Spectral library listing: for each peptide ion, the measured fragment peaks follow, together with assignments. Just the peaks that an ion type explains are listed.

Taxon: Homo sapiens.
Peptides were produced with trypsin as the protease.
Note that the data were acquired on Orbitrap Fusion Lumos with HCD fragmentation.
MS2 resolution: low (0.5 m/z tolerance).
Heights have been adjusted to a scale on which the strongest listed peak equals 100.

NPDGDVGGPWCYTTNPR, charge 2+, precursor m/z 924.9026
175.1 9 = y1
212.2 22 = b2
272.1 33 = y2
327.1 11 = b3
367.1 12 = b4-NH3
386.2 18 = y3
482.2 19 = b5-NH3
499.1 28 = b5
500.3 10 = b5 13C
569.3 11 = y9(2+)
570.3 15 = a6 or y5-H2O
581.2 14 = b6-NH3
588.3 20 = y5
598.1 14 = b6 or y10(2+)
712.2 8 = b8
751.3 25 = y6
854.4 25 = y7
855.3 11 = y7 13C
1137.5 53 = y9
1138.5 28 = y9 13C
1194.5 37 = y10
1195.6 27 = y10 13C
1251.6 100 = y11
1252.5 77 = y11 13C
1350.7 25 = y12
1351.7 16 = y12 13C
1522.7 13 = y14
1523.6 9 = y14 13C
Estimated confidence: 99%